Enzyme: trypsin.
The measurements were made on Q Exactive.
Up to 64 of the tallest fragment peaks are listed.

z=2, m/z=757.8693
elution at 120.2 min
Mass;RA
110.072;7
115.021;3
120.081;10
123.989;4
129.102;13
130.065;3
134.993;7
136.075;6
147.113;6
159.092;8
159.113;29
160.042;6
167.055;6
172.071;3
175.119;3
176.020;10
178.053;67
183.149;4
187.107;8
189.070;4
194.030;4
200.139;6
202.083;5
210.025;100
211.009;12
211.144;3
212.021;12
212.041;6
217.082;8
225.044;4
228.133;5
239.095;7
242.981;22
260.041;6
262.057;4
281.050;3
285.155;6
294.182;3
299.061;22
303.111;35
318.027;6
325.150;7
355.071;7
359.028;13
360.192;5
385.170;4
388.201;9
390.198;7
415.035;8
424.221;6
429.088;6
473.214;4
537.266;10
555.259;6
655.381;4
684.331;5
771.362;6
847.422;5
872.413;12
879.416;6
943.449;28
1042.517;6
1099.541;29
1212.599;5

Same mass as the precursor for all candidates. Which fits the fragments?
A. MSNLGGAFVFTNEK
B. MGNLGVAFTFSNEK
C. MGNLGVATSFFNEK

It is C, MGNLGVATSFFNEK. In terms of matched b and y ions, the counts are 2 for A, 9 for B and 12 for C.

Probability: 99%
Ions assigned: 147.113 (y1), 390.198 (y3), 537.266 (y4), 684.331 (y5), 771.362 (y6), 872.413 (y7), 943.449 (y8), 1042.517 (y9), 1099.541 (y10), 189.070 (b2), 303.111 (b3), 473.214 (b5), 129.102 (y1-H2O), 555.259 (b6-NH3), 228.133 (int. GVA), 285.155 (int. GNL), 120.081 (immonium F)